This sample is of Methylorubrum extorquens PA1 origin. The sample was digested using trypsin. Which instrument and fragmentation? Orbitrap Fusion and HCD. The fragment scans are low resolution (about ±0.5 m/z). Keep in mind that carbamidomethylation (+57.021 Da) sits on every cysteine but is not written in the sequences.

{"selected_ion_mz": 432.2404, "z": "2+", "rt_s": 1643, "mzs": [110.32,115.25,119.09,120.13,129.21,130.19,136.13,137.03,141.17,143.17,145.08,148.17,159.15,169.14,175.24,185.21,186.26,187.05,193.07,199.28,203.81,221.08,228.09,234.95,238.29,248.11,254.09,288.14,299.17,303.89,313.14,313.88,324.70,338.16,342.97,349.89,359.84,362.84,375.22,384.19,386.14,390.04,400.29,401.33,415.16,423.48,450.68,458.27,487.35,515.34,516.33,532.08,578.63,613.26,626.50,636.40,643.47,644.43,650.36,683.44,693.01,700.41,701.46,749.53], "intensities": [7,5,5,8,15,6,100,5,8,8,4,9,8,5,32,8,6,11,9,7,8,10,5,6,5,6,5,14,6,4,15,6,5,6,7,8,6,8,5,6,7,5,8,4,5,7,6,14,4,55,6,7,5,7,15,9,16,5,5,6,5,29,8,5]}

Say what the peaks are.
| m/z | ion |
|---|---|
| 175.24 | y1 +R |
| 288.14 | y2 +I |
| 401.33 | y3 +L |
| 458.27 | y4 +G |
| 515.34 | y5 +G |
| 643.47 | y6 +Q |
| 700.41 | y7 +G |
| 221.08 | b2 +YG |
| 683.44 | y7-NH3 |
| 193.07 | a2 |
| 516.33 | y5+i |
| 644.43 | y6+i |
| 701.46 | y7+i |

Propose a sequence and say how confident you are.
1. YGQGGLIR - near certain, 99%

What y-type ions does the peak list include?
y1, y2, y3, y4, y5, y6 and y7.

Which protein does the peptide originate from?
Mandelate racemase/muconate lactonizing enzyme family protein (KEC54_02230, A0AAX3WGL4), residues 56 to 63.

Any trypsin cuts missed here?
None.